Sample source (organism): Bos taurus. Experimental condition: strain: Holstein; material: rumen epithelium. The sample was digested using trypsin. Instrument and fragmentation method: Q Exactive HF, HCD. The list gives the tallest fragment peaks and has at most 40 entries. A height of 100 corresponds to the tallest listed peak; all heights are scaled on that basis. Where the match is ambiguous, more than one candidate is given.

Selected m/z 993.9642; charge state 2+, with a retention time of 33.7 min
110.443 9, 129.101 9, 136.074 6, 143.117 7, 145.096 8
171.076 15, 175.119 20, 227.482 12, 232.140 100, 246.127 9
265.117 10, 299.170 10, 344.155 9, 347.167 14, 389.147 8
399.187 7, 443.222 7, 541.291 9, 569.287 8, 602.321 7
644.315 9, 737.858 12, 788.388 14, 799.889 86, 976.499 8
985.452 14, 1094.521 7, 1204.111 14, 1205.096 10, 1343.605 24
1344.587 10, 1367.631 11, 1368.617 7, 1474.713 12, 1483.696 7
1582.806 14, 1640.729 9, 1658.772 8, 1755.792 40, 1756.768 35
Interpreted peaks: 175.119 (y1); 232.140 (y2); 347.167 (y3); 602.321 (y6); 1343.605 (y12); 799.889 (y14(2+)); 389.147 (b3); 644.315 (b5); 1640.729 (b14); 1755.792 (b15); 246.127 (a2); 985.452 (precursor-17(2+)); 265.117 (internal YT); 136.074 (imm. Y)
Peptide: C(+57.02)IDVRPGYC(+57.02)YTALAN(+0.98)GR
Assignment confidence: 90%
Mods: carbamidomethylation on C1, carbamidomethylation on C9 and deamidation on N15; Calculated mass: 1985.9088 Da; Error: +2.6 ppm; Intensity explained: 56%; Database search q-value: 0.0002; From protein: Fibrillin-1 (FBN1, P98133); Species: Bos taurus; Residues the ladder does not order: C1-D3, V4-R5, P6-T11, A12-A14